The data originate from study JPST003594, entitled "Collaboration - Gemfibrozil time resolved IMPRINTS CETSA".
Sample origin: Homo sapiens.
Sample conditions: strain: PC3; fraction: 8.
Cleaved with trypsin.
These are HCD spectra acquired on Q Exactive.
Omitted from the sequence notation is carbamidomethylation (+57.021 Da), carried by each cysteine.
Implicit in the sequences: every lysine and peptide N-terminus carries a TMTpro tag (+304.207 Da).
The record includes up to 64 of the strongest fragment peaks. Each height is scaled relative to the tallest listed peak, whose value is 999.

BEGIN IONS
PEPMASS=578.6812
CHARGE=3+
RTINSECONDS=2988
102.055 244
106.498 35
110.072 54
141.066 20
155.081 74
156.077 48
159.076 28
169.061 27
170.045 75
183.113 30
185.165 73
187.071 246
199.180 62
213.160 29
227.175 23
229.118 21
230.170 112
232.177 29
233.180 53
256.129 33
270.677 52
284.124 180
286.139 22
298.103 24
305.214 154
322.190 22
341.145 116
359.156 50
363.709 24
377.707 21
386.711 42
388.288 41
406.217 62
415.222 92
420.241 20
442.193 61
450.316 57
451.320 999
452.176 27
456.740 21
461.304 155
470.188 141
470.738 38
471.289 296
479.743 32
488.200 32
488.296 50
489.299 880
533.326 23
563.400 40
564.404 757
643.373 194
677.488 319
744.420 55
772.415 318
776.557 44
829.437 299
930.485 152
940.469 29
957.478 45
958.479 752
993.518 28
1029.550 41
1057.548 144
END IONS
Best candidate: PSPGEGEVLLK [99%]
Mods: only the fixed ones
Molecular formula: C66[13C]14H134N14[15N]4O23
Calculated monoisotopic mass: 1733.0220 Da
Precursor error: -0.2 ppm
Share of listed intensity explained: 83%
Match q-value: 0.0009
Organism: Homo sapiens
Neutral mass: 1733.022 Da
Residues whose order the peaks leave open: P1-S2, P3-G4
Peaks accounted for: 451.320 (y1), 489.299 (b2), 564.404 (y2), 958.479 (b7), 677.488 (y3), 772.415 (b5), 829.437 (b6), 471.289 (b2-H2O), 187.071 (int GE), 102.055 (imm E), 643.373 (b4), 284.124 (int PGE), 461.304 (a2), 305.214 (cleaved tag), 930.485 (a7), 1057.548 (b8), 470.188 (int PGEGE), 341.145 (int PGEG), 155.081 (int PG), 185.165 (int VL-CO), 199.180 (int LL-CO), 744.420 (a5), 776.557 (y4), 1029.550 (a8), 213.160 (int VL), 940.469 (b7-H2O), 159.076 (int GE-CO), 169.061 (int GE-H2O), 227.175 (int LL), 286.139 (int GEV), 229.118 (int EV)